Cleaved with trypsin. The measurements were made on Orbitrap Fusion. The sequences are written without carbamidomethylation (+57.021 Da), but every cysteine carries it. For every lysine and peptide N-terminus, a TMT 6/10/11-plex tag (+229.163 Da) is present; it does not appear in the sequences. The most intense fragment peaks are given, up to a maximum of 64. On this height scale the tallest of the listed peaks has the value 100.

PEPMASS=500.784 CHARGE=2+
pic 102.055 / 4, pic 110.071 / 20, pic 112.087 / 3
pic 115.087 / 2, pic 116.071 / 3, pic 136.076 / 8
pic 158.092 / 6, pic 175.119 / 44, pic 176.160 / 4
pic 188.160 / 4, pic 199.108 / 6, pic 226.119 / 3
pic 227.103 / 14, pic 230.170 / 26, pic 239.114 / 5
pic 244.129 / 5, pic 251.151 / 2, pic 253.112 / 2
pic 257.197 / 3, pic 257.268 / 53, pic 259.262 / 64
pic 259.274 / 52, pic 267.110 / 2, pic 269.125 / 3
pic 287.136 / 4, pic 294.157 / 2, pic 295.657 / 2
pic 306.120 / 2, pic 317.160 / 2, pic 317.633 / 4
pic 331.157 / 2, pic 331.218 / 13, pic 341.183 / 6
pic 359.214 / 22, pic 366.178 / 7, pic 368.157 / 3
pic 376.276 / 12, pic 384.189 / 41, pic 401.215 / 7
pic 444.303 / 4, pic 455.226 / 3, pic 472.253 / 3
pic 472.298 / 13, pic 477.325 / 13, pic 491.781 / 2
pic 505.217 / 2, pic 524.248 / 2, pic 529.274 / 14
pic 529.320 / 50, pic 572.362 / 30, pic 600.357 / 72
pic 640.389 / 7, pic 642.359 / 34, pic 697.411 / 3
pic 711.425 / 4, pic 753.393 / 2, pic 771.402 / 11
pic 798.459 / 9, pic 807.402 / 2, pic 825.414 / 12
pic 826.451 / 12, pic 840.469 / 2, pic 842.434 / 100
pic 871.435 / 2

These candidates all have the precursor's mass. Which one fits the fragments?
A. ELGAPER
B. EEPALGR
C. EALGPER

(A)

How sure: firm
Matched peaks: 175.119 [y1]; 401.215 [y3]; 472.253 [y4]; 529.274 [y5]; 642.359 [y6]; 359.214 [b1]; 472.298 [b2]; 529.320 [b3]; 600.357 [b4]; 697.411 [b5]; 826.451 [b6]; 158.092 [y1-NH3]; 287.136 [y2-NH3]; 384.189 [y3-NH3]; 455.226 [y4-NH3]; 331.218 [a1]; 444.303 [a2]; 572.362 [a4]; 798.459 [a6]; 491.781 [precursor-H2O^2+]; 226.119 [int GAP]; 102.055 [imm(E)]; 112.087 [imm(R-NH3)]; 230.170 [cleaved tag]